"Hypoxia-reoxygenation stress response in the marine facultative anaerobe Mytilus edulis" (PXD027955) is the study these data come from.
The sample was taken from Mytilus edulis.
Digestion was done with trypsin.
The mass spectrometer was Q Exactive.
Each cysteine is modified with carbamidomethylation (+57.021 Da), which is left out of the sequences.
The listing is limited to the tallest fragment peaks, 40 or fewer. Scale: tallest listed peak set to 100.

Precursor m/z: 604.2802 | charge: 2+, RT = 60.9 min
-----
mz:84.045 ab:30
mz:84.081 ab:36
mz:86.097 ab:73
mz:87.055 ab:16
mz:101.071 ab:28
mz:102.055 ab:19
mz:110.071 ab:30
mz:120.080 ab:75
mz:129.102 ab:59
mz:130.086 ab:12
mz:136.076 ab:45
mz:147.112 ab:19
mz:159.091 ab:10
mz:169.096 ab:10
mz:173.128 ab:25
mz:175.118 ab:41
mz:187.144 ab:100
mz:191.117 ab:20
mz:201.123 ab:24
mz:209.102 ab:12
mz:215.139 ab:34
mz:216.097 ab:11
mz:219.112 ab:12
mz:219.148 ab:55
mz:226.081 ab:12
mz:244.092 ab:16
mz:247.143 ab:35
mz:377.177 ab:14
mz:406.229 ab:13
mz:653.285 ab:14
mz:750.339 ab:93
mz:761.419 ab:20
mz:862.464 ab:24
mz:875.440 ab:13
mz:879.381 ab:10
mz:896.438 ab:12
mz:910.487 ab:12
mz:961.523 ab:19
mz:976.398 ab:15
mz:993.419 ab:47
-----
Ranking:
1. TLNEPFESDR: firm
Mods: none | Formula: C51H78N14O20 | Mass error: -4.8 ppm | Bonds covered: 6 of 9 | Precursor neutral mass: 1206.546 Da | Order taken from the database: T1-L2, F6-E7, S8-D9
Fragment ions: 84.045 (immonium E-H2O) | 86.097 (immonium L/I) | 87.055 (immonium N) | 102.055 (immonium E) | 120.080 (immonium F) | 175.118 (y1) | 187.144 (a2) | 215.139 (b2) | 216.097 (int NE-CO) | 226.081 (int NE-H2O) | 244.092 (int NE) | 377.177 (y3) | 653.285 (y5) | 750.339 (y6) | 879.381 (y7) | 976.398 (y8-NH3) | 993.419 (y8)